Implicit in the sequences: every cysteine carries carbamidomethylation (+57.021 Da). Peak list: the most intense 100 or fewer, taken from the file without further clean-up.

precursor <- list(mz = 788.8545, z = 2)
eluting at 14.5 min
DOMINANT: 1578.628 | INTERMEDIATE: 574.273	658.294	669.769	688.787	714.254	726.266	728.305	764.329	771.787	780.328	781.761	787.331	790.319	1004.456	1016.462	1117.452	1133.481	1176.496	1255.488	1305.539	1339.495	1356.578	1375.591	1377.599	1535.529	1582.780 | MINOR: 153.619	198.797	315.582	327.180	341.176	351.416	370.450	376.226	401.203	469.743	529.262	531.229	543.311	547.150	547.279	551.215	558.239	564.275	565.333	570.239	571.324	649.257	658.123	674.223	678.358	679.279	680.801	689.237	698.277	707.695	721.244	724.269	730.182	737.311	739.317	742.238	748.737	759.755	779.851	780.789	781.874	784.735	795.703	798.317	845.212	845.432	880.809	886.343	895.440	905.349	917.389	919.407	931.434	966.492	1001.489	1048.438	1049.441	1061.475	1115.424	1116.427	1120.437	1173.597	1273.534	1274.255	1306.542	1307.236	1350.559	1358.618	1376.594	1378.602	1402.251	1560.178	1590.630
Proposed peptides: {"TVAEQEEPEYEPR": "very likely"}
Calculated mass: 1575.7053 Da
Bonds covered: 7 of 12
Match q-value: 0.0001
Measured neutral mass: 1575.694 Da
Peak annotations:
mz,ion
401.203,b4
529.262,b5
564.275,y4
658.294,b6
688.787,y11^2
779.851,precursor-18^2
780.328,precursor-17^2
919.407,y7
1048.438,y8
1049.441,y8 13C
1176.496,b10
1305.539,b11
1306.542,b11 13C

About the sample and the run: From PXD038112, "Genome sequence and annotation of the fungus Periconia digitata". The sample under study is from Periconia digitata. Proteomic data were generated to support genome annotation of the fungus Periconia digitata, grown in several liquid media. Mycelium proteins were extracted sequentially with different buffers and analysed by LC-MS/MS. The protease here was trypsin. For these measurements the instrument was timsTOF Pro.